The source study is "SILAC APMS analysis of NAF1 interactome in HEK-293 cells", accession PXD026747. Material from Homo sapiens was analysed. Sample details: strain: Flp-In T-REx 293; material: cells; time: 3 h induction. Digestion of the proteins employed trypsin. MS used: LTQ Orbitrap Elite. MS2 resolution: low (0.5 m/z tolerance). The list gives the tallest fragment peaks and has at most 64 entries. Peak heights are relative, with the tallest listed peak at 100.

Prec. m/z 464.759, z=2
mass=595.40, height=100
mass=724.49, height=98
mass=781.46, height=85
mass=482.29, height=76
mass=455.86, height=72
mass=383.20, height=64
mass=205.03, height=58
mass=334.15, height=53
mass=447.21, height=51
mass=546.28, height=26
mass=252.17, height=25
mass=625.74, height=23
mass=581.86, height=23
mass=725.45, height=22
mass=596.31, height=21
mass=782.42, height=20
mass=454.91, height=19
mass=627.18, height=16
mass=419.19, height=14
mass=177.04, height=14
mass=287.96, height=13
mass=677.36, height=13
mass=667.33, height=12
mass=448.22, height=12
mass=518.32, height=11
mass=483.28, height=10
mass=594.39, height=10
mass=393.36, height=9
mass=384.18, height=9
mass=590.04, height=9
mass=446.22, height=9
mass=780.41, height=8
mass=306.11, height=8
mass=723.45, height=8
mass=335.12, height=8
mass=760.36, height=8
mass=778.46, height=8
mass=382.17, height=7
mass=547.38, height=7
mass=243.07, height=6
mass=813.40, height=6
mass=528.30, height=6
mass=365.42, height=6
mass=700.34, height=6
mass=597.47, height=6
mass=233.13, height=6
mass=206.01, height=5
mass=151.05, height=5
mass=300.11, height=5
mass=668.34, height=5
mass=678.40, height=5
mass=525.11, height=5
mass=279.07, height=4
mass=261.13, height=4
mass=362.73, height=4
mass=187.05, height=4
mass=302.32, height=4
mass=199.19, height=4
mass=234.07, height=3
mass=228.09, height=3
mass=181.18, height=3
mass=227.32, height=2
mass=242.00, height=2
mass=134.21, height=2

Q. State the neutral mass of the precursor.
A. 927.503 Da, the result of (m/z minus 1.00728) times 2.

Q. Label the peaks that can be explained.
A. y1+ at 151.05; a2+ at 177.04; b2-H2O+ at 187.05; b2+ at 205.03; y2+ at 252.17; a3+ at 306.11; b3+ at 334.15; y6++ at 362.73; y3+ at 383.20; y3+ 13C at 384.18; a4+ at 419.19; b4+ at 447.21; b4+ 13C at 448.22; precursor-H2O++ at 455.86; y4+ at 482.29; y4+ 13C at 483.28; a5+ at 518.32; b5-H2O+ at 528.30; b5+ at 546.28; b5+ 13C at 547.38; y5+ at 595.40; y5+ 13C at 596.31; b6+ at 677.36; b6+ 13C at 678.40; y6+ at 724.49; y6+ 13C at 725.45; b7-H2O+ at 760.36; b7+ at 778.46; y7+ at 781.46; y7+ 13C at 782.42

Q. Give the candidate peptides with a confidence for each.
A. FGELVMTK[Label:2H(4)] 0.99

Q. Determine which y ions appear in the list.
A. y1, y2, y3, y4, y5, y6 and y7.

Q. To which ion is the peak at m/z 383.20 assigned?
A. m/z 383.20 is labelled y3+, which refers to the last 3 residues (MTK), charge 1+.

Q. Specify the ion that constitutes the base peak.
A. The peak at m/z 595.40 is y5+: the last 5 residues (LVMTK), charge 1+.